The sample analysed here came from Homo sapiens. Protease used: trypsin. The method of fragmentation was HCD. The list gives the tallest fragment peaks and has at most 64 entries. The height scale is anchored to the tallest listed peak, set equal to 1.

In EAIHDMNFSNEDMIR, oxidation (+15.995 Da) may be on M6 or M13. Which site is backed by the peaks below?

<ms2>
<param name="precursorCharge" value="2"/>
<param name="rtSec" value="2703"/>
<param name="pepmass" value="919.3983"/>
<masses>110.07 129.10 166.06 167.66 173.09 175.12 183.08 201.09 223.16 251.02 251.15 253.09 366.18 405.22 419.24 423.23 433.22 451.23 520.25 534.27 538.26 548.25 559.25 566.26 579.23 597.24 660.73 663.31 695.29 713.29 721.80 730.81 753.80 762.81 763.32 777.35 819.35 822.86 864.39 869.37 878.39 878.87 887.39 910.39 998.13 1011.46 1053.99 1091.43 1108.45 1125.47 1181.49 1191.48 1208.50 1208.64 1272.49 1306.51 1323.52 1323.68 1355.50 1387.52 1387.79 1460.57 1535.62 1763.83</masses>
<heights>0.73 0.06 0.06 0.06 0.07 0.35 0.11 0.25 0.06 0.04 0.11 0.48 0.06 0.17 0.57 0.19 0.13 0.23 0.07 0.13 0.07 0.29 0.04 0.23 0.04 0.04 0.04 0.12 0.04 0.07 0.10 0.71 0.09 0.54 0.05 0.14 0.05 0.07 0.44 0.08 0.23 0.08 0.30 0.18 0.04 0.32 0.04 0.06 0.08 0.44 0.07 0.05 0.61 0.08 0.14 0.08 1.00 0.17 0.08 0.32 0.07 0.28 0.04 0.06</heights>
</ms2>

For y3 at 419.24, y7 at 864.39 and y8 at 1011.46, M6 gives a match and placement on M13 gives none. The site of modification is M6; the peptide is EAIHDM(ox)NFSNEDMIR.

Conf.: near certain
Ion assignments: [(175.12, "y1"), (419.24, "y3"), (534.27, "y4"), (663.31, "y5"), (777.35, "y6"), (864.39, "y7"), (1011.46, "y8"), (762.81, "y12(2+)"), (819.35, "y13(2+)"), (201.09, "b2"), (451.23, "b4"), (566.26, "b5"), (713.29, "b6"), (730.81, "y12-CH4SO(2+)"), (753.80, "y12-H2O(2+)"), (183.08, "b2-H2O"), (433.22, "b4-H2O"), (548.25, "b5-H2O"), (579.23, "b10-H2O(2+)"), (173.09, "a2"), (423.23, "a4"), (538.26, "a5"), (887.39, "p-CH4SO(2+)"), (910.39, "p-H2O(2+)"), (223.16, "internal IH-CO"), (251.15, "internal IH"), (253.09, "internal HD"), (366.18, "internal IHD"), (110.07, "imm. H")]